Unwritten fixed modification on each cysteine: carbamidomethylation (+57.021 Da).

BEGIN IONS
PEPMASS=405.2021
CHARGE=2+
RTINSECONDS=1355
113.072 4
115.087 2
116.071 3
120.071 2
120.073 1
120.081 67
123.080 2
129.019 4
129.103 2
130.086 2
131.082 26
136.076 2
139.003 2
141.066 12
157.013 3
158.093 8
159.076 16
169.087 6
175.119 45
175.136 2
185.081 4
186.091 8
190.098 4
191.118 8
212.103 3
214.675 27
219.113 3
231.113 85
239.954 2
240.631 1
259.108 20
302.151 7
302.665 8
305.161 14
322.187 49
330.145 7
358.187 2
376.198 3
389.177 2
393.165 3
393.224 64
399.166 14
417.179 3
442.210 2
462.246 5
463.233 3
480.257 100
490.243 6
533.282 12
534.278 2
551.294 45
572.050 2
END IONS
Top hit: [Gln->pyro-Glu]-QFASAFR
Assignment confidence: firm, 98%
PTMs: cyclisation to pyroglutamate on the N-terminus
Precursor mass error: +3.5 ppm
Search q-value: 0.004
Protein match: RRM domain-containing protein (LOC100821951, I1I9E3)
Stretches of unproven order: Q1-F2
Fragment assignments:
* 120.081 = immonium F
* 131.082 = int(AS-CO)
* 141.066 = int(AS-H2O)
* 158.093 = y_1-NH3
* 159.076 = int(AS)
* 175.119 = y_1
* 191.118 = int(FA-CO)
* 219.113 = int(FA)
* 231.113 = a_2
* 240.631 = y_4++
* 259.108 = b_2
* 302.151 = a_3
* 305.161 = y_2-NH3
* 322.187 = y_2
* 330.145 = b_3
* 376.198 = y_3-NH3
* 393.224 = y_3
* 399.166 = b_4-H2O
* 417.179 = b_4
* 462.246 = y_4-H2O
* 463.233 = y_4-NH3
* 480.257 = y_4
* 533.282 = y_5-H2O
* 551.294 = y_5

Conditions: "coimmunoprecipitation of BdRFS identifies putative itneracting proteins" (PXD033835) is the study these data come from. The sample was taken from Brachypodium distachyon. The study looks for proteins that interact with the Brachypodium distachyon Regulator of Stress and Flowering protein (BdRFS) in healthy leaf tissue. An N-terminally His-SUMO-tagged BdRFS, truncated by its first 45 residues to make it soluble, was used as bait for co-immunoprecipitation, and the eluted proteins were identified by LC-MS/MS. Protease for the digest: trypsin. Fragment spectra were generated by HCD and measured on Q Exactive HF.